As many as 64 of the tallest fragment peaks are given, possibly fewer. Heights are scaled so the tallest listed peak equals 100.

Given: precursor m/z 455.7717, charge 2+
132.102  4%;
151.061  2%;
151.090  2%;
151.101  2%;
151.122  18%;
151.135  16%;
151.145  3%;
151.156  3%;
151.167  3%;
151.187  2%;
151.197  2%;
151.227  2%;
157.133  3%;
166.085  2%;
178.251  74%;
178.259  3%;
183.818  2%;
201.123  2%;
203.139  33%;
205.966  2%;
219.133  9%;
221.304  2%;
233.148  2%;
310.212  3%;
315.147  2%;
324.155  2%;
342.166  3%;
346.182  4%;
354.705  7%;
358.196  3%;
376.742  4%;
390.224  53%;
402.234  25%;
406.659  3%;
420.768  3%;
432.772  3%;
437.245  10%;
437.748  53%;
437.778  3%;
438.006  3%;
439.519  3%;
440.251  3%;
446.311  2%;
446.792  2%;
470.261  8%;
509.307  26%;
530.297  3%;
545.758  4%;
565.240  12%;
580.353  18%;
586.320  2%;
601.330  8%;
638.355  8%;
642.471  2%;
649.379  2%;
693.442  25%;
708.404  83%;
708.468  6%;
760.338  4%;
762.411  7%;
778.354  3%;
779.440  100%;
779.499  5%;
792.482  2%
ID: VPLAQAQAL, almost certain
Molecular formula: C41H71N11O12
Taxon: Homo sapiens
Precursor neutral mass: 909.529 Da
Explained peaks: y1 at 132.10 | y2 at 203.14 | y4 at 402.23 | y5 at 530.30 | y6 at 601.33 | b3 at 310.21 | b5 at 509.31 | b7 at 708.40 | b8 at 779.44 | b8-NH3 at 762.41

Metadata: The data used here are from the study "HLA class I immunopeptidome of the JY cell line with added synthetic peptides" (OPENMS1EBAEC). The sample analysed here came from Homo sapiens. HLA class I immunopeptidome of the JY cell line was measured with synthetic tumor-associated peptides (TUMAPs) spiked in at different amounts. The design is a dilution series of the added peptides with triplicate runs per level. Recorded for this sample: strain: JY cell line. The spectra come from peptides that were not subjected to protease digestion. The experiment used CID for fragmentation.